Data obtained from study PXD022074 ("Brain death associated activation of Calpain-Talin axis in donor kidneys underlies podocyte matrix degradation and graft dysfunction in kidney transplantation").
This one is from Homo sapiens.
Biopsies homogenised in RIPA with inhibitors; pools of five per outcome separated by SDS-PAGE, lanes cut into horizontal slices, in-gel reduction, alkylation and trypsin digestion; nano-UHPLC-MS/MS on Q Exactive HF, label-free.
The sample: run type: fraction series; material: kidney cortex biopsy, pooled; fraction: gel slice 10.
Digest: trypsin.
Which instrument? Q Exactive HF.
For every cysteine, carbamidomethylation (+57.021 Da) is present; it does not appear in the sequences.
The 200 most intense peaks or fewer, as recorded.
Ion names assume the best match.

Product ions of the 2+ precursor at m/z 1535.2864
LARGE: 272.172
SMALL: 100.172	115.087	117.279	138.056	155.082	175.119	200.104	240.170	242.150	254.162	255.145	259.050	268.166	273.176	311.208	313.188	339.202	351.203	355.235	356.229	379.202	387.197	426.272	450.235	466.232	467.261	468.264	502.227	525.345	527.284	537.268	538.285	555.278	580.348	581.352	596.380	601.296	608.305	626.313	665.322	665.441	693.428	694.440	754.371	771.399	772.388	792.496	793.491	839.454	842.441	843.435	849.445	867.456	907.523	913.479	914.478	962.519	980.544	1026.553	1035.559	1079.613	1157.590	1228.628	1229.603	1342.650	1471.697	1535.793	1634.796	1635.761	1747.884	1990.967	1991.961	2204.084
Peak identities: 175.119 (y1), 272.172 (y2), 387.197 (y3), 502.227 (y4), 601.296 (y5), 771.399 (y7), 842.441 (y8), 913.479 (y9), 1026.553 (y10), 1157.590 (y11), 1228.628 (y12), 1471.697 (y14), 1634.796 (y15), 1747.884 (y16), 1990.967 (y18), 555.278 (b6), 626.313 (b7), 754.371 (b8), 867.456 (b9), 980.544 (b10), 1079.613 (b11), 254.162 (y2-H2O), 255.145 (y2-NH3), 537.268 (b6-H2O), 608.305 (b7-H2O), 849.445 (b9-H2O), 962.519 (b10-H2O), 527.284 (a6), 155.082 (int. PG), 200.104 (int. AQ), 242.150 (int. QL), 268.166 (int. PGL), 313.188 (int. LAQ), 339.202 (int. PGLA), 355.235 (int. QLL), 426.272 (int. LAQL), 467.261 (int. PGLAQ), 580.348 (int. PGLAQL), 273.176 (y2 13C), 468.264 (int. PGLAQ 13C), 581.352 (int. PGLAQL 13C), 914.478 (y9 13C), 1991.961 (y18 13C)
Sequence: ASEPGLAQLLVDQIYENAMIAAGLVDDPR (0.99)
PTMs: none
Formula: C134H217N35O45S
Monoisotopic mass: 3068.5489 Da
Share of listed intensity explained: 81%
Cleavages seen: 20 of 28
From protein: Heat shock protein 75 kDa, mitochondrial (TRAP1, Q12931)
Precursor neutral mass: 3068.558 Da
Order not shown by the fragments: A1-L6, D12-Q13, E16-N17, G23-L24